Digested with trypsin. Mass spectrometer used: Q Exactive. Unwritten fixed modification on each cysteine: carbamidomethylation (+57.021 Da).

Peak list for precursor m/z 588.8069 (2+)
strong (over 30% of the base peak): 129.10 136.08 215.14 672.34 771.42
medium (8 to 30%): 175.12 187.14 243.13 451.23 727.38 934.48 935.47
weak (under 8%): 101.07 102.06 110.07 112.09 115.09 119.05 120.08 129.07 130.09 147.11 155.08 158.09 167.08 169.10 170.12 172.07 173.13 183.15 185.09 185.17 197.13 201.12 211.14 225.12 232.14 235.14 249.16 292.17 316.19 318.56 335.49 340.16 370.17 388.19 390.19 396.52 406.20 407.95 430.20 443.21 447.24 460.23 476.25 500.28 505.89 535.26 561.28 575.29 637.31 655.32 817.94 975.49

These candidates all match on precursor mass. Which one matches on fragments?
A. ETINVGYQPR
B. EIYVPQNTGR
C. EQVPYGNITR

Pick B, EIYVPQNTGR.

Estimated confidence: confident
Matched peaks: 175.12 is y1 +R | 232.14 is y2 +G | 447.24 is y4 +NT | 575.29 is y5 +Q | 672.34 is y6 +P | 771.42 is y7 +V | 934.48 is y8 +Y | 243.13 is b2 +EI | 406.20 is b3 +Y | 158.09 is y1-17 | 430.20 is y4-17 | 655.32 is y6-17 | 225.12 is b2-18 | 388.19 is b3-18 | 102.06 is a1 | 215.14 is a2 | 197.13 is VP internal | 340.16 is PQN internal | 101.07 is immonium Q | 112.09 is immonium R-17 | 136.08 is immonium Y